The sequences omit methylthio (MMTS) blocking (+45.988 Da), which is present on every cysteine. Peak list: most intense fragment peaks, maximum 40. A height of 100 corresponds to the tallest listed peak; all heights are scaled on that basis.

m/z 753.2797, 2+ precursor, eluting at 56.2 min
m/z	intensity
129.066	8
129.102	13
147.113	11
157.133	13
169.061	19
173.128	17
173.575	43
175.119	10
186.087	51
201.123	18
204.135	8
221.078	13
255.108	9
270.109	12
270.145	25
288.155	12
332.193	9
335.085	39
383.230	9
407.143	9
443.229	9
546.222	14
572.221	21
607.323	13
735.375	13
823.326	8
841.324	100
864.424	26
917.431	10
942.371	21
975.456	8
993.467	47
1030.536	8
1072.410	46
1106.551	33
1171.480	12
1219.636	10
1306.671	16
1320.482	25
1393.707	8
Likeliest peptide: unidentified

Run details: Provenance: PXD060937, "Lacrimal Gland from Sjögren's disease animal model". The origin of the sample is Mus musculus. Lacrimal glands lysed in 8 M urea buffer, sonicated; 200 µg protein digested with trypsin/Lys-C on S-Trap; nanoLC (C18, 120 min gradient) on Orbitrap Fusion, DDA top-20 HCD, label-free quantitation. Experimental condition: material: lacrimal gland; strain: NOR/LtJ (NOD-derived); health: Sjögren's disease model (dry eye); time: 38 weeks of age; extract: urea lysate, S-Trap tryptic digest. Proteolysis: trypsin. Mass spectrometer: Orbitrap Fusion ETD. Fragmentation method: HCD.